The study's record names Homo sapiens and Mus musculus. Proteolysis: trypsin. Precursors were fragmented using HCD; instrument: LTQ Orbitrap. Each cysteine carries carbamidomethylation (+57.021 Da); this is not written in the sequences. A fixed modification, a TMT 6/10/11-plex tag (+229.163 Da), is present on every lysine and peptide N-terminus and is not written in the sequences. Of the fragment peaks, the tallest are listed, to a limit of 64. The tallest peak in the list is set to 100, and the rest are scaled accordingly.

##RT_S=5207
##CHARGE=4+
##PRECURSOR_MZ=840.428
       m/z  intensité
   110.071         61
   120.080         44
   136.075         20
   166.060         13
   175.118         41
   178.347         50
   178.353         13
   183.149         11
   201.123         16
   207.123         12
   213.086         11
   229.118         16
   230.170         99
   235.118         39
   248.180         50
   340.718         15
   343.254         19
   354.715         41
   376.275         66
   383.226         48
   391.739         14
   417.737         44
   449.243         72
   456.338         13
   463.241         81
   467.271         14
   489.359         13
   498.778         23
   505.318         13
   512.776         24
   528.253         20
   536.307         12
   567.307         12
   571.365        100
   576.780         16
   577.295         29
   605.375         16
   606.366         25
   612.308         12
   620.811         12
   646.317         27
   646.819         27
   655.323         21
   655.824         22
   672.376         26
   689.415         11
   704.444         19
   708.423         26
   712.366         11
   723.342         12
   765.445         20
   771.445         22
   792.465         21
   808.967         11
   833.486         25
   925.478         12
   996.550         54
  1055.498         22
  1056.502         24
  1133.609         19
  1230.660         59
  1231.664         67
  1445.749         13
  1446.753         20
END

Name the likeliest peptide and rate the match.
LLDHGCVESSILDSSAGSAPHYEVFVALR
Est. probability: 99%

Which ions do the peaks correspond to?
175.118: y1, 605.375: y5, 704.444: y6, 833.486: y7, 996.550: y8, 498.778: y8++, 1133.609: y9, 567.307: y9++, 1230.660: y10, 1445.749: y13, 343.254: b1, 456.338: b2, 571.365: b3, 708.423: b4, 354.715: b4++, 765.445: b5, 383.226: b5++, 925.478: b6, 463.241: b6++, 512.776: b7++, 577.295: b8++, 620.811: b9++, 655.323: b10-H2O++, 201.123: int. SI, 207.123: int. PH-CO, 229.118: int. LD, 235.118: int. PH, 110.071: Imm-H, 120.080: Imm-F, 136.075: Imm-Y, 230.170: cleaved tag, 655.824: b10-H2O++ isotope, 1231.664: y10 isotope, 1446.753: y13 isotope

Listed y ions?
y1, y5, y6, y7, y8, y9, y10 and y13.

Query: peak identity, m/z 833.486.
Identity of m/z 833.486: y7 - the last 7 residues (EVFVALR), charge 1+.